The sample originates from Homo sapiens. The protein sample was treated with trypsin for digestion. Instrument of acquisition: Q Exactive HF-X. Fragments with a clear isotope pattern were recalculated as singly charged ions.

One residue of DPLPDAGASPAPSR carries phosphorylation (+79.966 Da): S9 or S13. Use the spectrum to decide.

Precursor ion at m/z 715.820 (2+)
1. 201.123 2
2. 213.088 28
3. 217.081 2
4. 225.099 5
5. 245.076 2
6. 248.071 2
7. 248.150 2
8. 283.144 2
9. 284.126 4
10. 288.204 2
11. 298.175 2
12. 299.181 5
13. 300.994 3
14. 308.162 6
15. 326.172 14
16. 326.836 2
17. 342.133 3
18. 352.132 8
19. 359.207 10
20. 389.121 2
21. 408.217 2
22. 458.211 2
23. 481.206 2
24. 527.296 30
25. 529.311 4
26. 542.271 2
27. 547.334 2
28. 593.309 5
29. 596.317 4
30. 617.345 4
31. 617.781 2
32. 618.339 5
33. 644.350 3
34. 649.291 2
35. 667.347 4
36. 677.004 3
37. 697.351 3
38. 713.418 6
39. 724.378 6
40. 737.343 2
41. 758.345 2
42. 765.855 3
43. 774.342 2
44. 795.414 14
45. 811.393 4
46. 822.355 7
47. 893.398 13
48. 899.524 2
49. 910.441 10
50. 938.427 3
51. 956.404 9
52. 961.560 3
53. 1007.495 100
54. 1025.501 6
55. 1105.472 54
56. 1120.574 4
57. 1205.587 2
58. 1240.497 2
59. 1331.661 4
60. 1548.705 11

The site turns out to be S9: DPLPDAGAS(+79.97)PAPSR. The signal assigned to y3 at 359.207 and y5 at 527.296 is compatible with S9 and not with S13.

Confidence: 99%
Peak assignments: 359.207 y3 | 527.296 y5 | 822.355 y8 | 893.398 y9 | 1105.472 y11 | 213.088 b2 | 326.172 b3 | 737.343 b8 | 596.317 y6-H3PO4 | 724.378 y8-H3PO4 | 795.414 y9-H3PO4 | 910.441 y10-H3PO4 | 1007.495 y11-H3PO4 | 1120.574 y12-H3PO4 | 308.162 b3-H2O | 298.175 a3 | 284.126 int PDA